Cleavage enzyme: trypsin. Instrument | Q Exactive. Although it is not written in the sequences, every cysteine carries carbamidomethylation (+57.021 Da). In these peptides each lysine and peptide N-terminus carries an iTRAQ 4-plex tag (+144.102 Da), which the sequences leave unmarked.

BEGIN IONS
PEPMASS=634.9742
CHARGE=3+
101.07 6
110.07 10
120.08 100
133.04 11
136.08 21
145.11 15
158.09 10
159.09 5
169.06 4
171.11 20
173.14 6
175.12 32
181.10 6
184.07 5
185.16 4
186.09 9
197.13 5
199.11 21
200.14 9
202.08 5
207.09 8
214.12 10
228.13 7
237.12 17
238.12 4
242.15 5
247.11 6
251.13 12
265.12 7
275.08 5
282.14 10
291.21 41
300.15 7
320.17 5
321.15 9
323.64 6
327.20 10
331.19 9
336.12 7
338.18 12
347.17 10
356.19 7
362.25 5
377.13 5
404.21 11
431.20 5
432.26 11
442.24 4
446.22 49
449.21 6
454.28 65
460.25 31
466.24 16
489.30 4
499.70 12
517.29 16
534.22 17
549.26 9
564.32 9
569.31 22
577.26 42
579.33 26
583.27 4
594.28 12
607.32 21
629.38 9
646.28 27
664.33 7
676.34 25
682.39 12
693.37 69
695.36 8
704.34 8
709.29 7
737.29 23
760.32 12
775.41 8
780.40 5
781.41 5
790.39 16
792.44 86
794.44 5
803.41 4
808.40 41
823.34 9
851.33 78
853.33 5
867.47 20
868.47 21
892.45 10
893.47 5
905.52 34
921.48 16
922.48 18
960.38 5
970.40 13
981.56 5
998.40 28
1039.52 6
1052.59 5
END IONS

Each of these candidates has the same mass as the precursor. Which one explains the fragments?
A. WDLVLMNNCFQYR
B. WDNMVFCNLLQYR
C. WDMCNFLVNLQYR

C

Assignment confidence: 0.99
What each peak is:
120.08,Imm-F
792.44,y6
851.33,b5
693.37,y5
446.22,b2
577.26,b3
905.52,y7
175.12,y1
998.40,b6
579.33,y4
676.34,y5-NH3
737.29,b4
136.08,Imm-Y
466.24,y3
145.11,cleaved tag
970.40,a6
338.18,y2
133.04,Imm-C(cam)
214.12,VN internal
158.09,y1-NH3
327.20,LVN internal
331.19,b1
549.26,a3
200.14,NL-CO internal
823.34,a5
321.15,y2-NH3
775.41,y6-NH3
709.29,a4
228.13,NL internal
356.19,NLQ internal
101.07,Imm-Q
449.21,y3-NH3
320.17,y2-H2O
275.08,CN internal
242.15,LQ internal
1052.59,y8
159.09,Imm-W